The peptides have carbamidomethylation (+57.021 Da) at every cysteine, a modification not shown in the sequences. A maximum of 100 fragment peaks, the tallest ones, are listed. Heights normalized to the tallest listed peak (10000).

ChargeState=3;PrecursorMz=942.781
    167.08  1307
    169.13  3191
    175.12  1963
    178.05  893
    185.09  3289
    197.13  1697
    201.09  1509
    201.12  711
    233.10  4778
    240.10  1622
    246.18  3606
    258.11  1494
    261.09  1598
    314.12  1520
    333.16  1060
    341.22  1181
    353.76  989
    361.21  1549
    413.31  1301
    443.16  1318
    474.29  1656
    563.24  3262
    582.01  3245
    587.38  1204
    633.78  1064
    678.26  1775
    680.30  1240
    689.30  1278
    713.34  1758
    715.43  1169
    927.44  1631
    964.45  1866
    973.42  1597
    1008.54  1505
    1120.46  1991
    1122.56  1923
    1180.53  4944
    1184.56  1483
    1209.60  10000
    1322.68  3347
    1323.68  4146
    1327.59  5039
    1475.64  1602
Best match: EMAEIRDQM(ox)QQQLSDYEQLLDVK
Conf.: 99%
Alternatives: -
Modifications: oxidation on M9
Monoisotopic mass: 2825.3212 Da
Explained intensity: 54%
Bond coverage: 11 of 22
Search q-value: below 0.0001
Protein: Lamin-B1 (Lmnb1, P14733)
Protein positions: 346-368
Species: Mus musculus
Peak identities: [(246.18, "y2"), (361.21, "y3"), (474.29, "y4"), (587.38, "y5"), (715.43, "y6"), (1122.56, "y9"), (1209.60, "y10"), (1322.68, "y11"), (927.44, "y15++"), (261.09, "b2"), (973.42, "b8"), (1120.46, "b9"), (314.12, "b3-H2O"), (443.16, "b4-H2O"), (713.34, "b6-NH3"), (680.30, "b11-NH3++"), (233.10, "a2"), (201.09, "AE internal"), (201.12, "LS internal"), (240.10, "EQ-H2O internal"), (258.11, "EQ internal"), (1323.68, "y11 isotope")]

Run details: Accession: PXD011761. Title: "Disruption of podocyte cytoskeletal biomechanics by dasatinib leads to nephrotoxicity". organism=Mus musculus. Experimental condition: strain: conditionally immortalized mouse podocyte line; material: differentiated podocytes (cultured cells); treatment: dasatinib; dose: 2 µM; time: 1 h treatment; extract: phosphotyrosine immunoprecipitation, in-gel trypsin digest. The protein sample was treated with trypsin for digestion. Acquired on Q Exactive.